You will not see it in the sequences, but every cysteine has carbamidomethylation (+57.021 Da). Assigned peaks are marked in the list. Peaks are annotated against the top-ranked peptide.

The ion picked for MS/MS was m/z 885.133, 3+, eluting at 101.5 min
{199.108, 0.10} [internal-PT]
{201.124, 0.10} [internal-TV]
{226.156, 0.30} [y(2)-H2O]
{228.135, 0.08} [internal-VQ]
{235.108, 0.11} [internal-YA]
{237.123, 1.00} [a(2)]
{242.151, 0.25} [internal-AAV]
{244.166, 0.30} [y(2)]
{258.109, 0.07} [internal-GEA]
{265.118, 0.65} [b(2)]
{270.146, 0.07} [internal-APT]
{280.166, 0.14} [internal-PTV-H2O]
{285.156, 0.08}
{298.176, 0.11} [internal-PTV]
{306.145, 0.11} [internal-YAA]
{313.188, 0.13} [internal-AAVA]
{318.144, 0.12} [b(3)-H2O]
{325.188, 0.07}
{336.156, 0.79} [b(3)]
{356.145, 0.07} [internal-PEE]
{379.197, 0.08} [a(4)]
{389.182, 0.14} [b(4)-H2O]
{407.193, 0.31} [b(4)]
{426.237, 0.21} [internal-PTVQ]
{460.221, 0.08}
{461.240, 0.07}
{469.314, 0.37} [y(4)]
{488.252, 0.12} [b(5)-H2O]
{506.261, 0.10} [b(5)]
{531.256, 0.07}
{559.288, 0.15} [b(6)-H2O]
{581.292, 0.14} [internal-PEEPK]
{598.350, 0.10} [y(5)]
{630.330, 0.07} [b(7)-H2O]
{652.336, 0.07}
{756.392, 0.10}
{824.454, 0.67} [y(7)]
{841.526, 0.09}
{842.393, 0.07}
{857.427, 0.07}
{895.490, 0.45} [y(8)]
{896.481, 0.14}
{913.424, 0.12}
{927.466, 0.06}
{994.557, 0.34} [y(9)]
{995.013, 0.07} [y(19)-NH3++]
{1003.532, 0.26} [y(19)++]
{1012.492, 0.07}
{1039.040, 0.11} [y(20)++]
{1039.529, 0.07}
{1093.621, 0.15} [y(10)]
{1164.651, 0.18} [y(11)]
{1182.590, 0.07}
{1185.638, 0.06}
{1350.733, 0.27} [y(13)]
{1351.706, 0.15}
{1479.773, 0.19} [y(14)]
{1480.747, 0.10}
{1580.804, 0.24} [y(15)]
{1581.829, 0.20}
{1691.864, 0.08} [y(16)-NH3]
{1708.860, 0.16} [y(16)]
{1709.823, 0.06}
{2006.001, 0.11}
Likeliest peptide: TYAAVAAPTVQTEGEAVVAPEEPKPK (high)
Mods: none
Elemental formula: C118H189N29O40
Theoretical neutral mass: 2652.3647 Da
Share of listed intensity explained: 83%
Backbone bonds with an ion: 18 of 25
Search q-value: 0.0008
Species: Caenorhabditis elegans
Observed mass: 2652.377 Da
Stretches of unproven order: T1-Y2, P8-V10, G14-E15, P20-E21, P23-K24, P25-K26

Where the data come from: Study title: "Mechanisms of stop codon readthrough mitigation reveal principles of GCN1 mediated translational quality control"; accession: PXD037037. The study's record names Caenorhabditis elegans and Homo sapiens. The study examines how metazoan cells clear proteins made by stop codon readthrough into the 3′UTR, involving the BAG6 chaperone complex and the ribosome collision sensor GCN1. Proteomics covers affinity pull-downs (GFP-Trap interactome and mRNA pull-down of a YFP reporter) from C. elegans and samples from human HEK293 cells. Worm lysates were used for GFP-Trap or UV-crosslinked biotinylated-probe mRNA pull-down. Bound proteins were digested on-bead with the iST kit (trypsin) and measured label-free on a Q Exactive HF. The proteins underwent trypsin digestion. Data were collected with HCD fragmentation on Q Exactive HF.